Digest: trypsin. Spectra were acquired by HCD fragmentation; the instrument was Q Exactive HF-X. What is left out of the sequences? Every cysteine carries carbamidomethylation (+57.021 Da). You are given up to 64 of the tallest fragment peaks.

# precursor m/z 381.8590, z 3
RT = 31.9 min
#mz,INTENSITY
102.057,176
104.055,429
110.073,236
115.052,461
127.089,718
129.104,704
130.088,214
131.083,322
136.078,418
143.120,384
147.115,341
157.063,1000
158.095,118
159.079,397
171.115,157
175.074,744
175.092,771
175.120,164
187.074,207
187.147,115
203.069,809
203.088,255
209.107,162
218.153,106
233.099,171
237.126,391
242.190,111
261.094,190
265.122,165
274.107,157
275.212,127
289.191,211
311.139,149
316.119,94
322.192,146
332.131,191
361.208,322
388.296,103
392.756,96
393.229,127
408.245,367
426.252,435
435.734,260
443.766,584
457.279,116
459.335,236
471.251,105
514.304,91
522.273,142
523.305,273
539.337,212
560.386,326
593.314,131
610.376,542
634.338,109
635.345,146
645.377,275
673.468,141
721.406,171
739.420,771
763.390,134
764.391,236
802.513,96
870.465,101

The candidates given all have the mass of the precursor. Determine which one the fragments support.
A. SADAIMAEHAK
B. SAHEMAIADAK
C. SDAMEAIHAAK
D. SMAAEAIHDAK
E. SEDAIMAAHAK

Candidate C. b and y ions matched: 6 for A, 3 for B, 12 for C, 2 for D and 3 for E.

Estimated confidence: 0.99
Peak assignments:
102.057 → imm. E
104.055 → imm. M
110.073 → imm. H
129.104 → y1-H2O
130.088 → y1-NH3
147.115 → y1
175.074 → a2
203.069 → b2
218.153 → y2
274.107 → b3
289.191 → y3
322.192 → AIH internal
332.131 → AME internal
361.208 → y7-H2O 2+
393.229 → AIHA internal
426.252 → y4
435.734 → y8 2+
471.251 → y9 2+
539.337 → y5
610.376 → y6
721.406 → y7-H2O
739.420 → y7
870.465 → y8